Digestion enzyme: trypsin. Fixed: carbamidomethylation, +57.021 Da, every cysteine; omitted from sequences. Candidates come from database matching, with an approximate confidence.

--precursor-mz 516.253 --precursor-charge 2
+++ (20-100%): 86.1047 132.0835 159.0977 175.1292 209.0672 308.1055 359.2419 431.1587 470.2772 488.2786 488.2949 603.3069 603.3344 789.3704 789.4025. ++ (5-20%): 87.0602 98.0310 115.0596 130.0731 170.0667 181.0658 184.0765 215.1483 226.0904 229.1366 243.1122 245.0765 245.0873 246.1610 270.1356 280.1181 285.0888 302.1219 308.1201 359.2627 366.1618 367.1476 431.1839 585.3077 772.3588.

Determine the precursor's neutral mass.
The m/z less the proton mass (1.00728), all multiplied by 2, is 1030.491 Da.

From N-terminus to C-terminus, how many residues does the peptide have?
Peptide length = 8 residues.

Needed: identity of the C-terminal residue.
The residue is arginine (R).

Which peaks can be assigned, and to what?
359.2419 y3; 488.2786 y4; 603.3069 y5; 789.4025 y6; 243.1122 b2; 470.2772 y4-H2O; 585.3077 y5-H2O; 772.3588 y6-NH3; 431.1587 internal WDE

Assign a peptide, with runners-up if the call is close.
NQWDEIAR
Est. probability: 99%

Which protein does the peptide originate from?
beta-lactamase (HPKE_06830, A0A7G1HME6, Helicobacter pylori), residues 51 to 58 (shared; other genes: 37).